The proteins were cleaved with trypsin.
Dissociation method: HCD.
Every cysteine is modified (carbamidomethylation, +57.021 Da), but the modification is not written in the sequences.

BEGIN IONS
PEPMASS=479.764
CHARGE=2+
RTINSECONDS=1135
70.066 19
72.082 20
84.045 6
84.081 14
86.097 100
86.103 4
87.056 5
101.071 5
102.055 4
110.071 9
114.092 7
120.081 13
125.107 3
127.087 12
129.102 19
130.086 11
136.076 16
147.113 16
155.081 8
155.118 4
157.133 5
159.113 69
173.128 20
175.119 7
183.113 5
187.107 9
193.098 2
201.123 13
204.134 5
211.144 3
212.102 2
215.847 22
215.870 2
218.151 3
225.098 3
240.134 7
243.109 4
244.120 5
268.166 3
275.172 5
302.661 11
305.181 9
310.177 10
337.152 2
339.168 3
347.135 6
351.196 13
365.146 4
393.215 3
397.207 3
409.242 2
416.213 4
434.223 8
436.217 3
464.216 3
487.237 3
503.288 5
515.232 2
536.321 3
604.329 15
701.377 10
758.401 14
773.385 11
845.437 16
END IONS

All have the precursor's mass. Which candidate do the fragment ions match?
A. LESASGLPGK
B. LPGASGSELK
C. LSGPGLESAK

C = LSGPGLESAK.

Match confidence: almost certain, 99%
Ions assigned: y1 = 147.113, y2 = 218.151, y3 = 305.181, y4 = 434.223, y6 = 604.329, y7 = 701.377, y7^2+ = 351.196, y8 = 758.401, y9 = 845.437, b2 = 201.123, y1-H2O = 129.102, y1-NH3 = 130.086, y4-H2O = 416.213, b2-H2O = 183.113, b3-H2O = 240.134, a2 = 173.128, GP-CO internal = 127.087, GP internal = 155.081, GPG internal = 212.102, PGL internal = 268.166, PGLE internal = 397.207, imm. P = 70.066, imm. E-H2O = 84.045, imm. K-NH3 = 84.081, imm. L/I = 86.097, imm. E = 102.055